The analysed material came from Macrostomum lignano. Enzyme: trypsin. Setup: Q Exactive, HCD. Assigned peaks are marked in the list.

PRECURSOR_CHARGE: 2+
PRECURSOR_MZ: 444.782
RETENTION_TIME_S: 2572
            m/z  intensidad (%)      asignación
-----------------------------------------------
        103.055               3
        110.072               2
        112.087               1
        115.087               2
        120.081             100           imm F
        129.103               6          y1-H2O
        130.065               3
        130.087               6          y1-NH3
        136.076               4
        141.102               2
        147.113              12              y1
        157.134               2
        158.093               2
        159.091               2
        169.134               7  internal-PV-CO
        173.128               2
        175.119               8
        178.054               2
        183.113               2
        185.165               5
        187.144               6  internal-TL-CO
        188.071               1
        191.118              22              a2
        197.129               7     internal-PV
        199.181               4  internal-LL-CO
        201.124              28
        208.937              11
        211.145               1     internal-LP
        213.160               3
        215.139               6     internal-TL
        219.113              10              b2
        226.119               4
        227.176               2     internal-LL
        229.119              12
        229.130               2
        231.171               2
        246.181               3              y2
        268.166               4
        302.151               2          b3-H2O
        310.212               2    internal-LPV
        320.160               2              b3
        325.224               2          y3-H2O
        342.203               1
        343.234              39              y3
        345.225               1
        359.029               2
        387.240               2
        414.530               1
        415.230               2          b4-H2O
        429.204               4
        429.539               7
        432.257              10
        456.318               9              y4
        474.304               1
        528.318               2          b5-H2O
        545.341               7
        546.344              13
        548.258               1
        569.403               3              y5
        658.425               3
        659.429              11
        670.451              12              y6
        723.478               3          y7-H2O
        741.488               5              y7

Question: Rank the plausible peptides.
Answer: FATLLPVK - secure
Likely also present: DLLLSVAR (2+), giving y1 175.119, b2 229.119, b3 342.203, y3 345.225, y4 432.257, y5 545.341, y6 658.425